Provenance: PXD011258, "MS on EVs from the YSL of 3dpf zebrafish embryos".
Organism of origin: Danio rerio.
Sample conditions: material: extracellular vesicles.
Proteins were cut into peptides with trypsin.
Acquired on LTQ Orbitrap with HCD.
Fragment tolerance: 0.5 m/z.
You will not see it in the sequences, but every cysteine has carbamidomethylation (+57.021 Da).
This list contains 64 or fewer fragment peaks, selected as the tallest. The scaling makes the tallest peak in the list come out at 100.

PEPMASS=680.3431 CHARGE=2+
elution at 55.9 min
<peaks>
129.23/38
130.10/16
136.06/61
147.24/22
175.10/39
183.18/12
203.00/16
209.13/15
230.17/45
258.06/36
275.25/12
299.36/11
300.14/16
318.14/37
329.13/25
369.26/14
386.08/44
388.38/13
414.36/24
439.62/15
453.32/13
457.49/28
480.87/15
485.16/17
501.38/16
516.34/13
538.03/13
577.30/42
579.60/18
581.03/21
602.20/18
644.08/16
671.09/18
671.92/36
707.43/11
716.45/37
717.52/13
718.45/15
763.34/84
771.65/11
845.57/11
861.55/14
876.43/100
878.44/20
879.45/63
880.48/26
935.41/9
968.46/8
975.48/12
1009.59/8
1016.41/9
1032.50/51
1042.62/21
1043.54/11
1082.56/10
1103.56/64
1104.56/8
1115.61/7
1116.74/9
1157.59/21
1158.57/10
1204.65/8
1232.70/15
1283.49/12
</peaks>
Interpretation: DSDYYNTLLKK (prob. 99%)
Mods: none
Chemical formula: C61H94N14O21
Calculated monoisotopic mass: 1358.6718 Da
Matched intensity: 36%
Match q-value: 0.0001
Protein match: AP complex subunit beta (ap2b1, Q6NYJ9)
Organism: Danio rerio
Precursor neutral mass: 1358.672 Da
Peak identities: 129.23 y1-H2O; 136.06 Y immonium; 147.24 y1; 175.10 a2; 203.00 b2; 275.25 y2; 300.14 b3-H2O; 318.14 b3; 388.38 y3; 501.38 y4; 579.60 y9^2+; 602.20 y5; 644.08 b5; 716.45 y6; 717.52 y6 iso1; 861.55 y7-H2O; 879.45 y7; 880.48 y7 iso1; 1042.62 y8; 1043.54 y8 iso1; 1157.59 y9; 1158.57 y9 iso1